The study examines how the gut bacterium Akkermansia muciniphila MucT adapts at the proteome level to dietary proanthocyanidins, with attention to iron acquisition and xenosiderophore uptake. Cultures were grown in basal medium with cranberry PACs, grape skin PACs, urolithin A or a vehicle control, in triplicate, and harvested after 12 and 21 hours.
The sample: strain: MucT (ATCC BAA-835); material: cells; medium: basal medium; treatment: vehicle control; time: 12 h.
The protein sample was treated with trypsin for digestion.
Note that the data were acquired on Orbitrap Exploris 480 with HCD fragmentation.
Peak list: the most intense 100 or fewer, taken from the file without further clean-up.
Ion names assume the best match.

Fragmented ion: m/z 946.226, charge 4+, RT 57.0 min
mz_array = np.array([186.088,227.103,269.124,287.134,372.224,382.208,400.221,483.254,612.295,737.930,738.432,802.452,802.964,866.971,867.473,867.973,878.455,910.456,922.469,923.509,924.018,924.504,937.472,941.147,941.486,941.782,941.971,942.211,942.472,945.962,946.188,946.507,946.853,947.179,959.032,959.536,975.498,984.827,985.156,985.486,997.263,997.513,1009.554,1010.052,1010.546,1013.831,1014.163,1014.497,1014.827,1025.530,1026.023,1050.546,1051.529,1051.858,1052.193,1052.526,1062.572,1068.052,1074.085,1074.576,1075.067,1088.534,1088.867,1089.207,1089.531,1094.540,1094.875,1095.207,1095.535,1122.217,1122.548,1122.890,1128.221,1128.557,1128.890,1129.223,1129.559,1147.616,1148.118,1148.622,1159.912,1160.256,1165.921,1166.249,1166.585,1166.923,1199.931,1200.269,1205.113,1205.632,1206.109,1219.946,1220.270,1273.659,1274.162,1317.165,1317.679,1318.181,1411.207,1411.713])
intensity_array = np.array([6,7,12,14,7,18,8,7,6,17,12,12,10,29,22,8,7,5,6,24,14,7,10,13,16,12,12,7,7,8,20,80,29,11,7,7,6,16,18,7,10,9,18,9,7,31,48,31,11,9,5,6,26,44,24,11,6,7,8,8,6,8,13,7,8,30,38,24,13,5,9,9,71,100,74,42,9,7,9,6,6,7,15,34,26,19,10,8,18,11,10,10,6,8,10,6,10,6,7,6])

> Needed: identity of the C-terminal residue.
Arginine (R).

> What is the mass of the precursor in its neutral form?
3780.875 Da, the result of (m/z minus 1.00728) times 4.

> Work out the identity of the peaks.
737.930 is y15++, 802.452 is y16++ +E, 866.971 is y17++ +E, 923.509 is y18++ +I, 959.032 is y19++ +A, 1009.554 is y20++ +T, 1074.085 is y21++ +E, 1147.616 is y22++ +F, 1205.113 is y23++ +D, 1273.659 is y24++ +H, 1317.165 is y25++ +S, 878.455 is y25+++, 1411.207 is y27++ +GM, 941.147 is y27+++, 984.827 is y28+++ +M, 1013.831 is y29+++ +S, 1051.529 is y30+++ +L, 1094.540 is y31+++ +E, 1128.221 is y32+++ +T, 1165.921 is y33+++ +L, 186.088 is b3 +GGA, 287.134 is b4 +T, 400.221 is b5 +L, 269.124 is b4-H2O, 382.208 is b5-H2O, 483.254 is b6-H2O, 612.295 is b7-H2O, 372.224 is a5, 941.971 is parent-NH3++++, 738.432 is y15++ isotope, 867.473 is y17++ isotope, 867.973 is y17++ 2nd isotope, 924.018 is y18++ isotope, 941.486 is y27+++ isotope, 959.536 is y19++ isotope, 985.156 is y28+++ isotope, 985.486 is y28+++ 2nd isotope, 1010.052 is y20++ isotope, 1010.546 is y20++ 2nd isotope, 1014.163 is y29+++ isotope, 1014.497 is y29+++ 2nd isotope, 1014.827 is y29+++ 3rd isotope, 1051.858 is y30+++ isotope, 1052.193 is y30+++ 2nd isotope, 1052.526 is y30+++ 3rd isotope, 1094.875 is y31+++ isotope, 1095.207 is y31+++ 2nd isotope, 1095.535 is y31+++ 3rd isotope, 1128.557 is y32+++ isotope, 1128.890 is y32+++ 2nd isotope, 1129.223 is y32+++ 3rd isotope, 1148.118 is y22++ isotope, 1148.622 is y22++ 2nd isotope, 1166.249 is y33+++ isotope, 1166.585 is y33+++ 2nd isotope, 1166.923 is y33+++ 3rd isotope, 1274.162 is y24++ isotope, 1411.713 is y27++ isotope

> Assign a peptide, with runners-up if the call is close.
GGATLTELSMGMSHDFETAIEEGATLVRVGTAIFGGR
Chance of being right: 90%